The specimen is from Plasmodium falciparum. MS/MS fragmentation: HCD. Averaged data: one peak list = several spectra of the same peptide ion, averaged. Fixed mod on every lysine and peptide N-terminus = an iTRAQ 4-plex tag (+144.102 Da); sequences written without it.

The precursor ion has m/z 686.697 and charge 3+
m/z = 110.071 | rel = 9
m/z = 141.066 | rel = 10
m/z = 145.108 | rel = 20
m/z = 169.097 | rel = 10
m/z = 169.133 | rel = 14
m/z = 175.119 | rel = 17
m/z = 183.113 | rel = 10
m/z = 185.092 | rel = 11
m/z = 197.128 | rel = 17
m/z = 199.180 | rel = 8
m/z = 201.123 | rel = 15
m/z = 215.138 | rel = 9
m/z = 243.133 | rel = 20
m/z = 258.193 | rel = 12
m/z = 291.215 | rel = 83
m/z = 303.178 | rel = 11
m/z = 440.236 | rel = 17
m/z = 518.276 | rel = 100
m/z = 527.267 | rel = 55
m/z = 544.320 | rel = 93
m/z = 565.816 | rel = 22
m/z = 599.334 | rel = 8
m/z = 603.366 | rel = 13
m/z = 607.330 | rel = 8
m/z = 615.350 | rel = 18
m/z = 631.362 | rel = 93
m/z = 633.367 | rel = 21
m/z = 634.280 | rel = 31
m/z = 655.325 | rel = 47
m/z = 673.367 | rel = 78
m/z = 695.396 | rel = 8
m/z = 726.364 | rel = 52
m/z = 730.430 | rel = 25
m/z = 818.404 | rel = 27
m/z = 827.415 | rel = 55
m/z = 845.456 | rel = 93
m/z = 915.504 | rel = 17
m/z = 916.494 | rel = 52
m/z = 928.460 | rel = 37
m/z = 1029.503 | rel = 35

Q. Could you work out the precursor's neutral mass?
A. 2057.069 Da = 3 × (m/z − 1.00728).

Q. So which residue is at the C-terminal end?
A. R, that is, arginine.

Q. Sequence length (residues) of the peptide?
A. It contains 17 residues.

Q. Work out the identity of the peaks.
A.
ion	m/z
y1 +R	175.119
y2 +Q	303.178
y3 +H	440.236
y4 +S	527.267
y5 +Q	655.325
y6 +A	726.364
y7 +T	827.415
y8 +T	928.460
y9 +T	1029.503
b1 +I	258.193
b3 +ME	518.276
b4 +I	631.362
b5 +V	730.430
b6 +D	845.456
b7 +A	916.494
a4	603.366
int. IT-H2O	197.128
int. IT	215.138
int. EI	243.133
H immonium	110.071
intact tag	145.108

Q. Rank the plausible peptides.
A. IMEIVDAITTTAQSHQR
Match confidence: almost certain

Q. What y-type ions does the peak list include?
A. y1, y2, y3, y4, y5, y6, y7, y8 and y9.

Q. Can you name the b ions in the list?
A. b1, b3, b4, b5, b6 and b7.

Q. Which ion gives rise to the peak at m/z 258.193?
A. The signal at m/z 258.193 corresponds to b1, namely the first residue (I), charge 1+.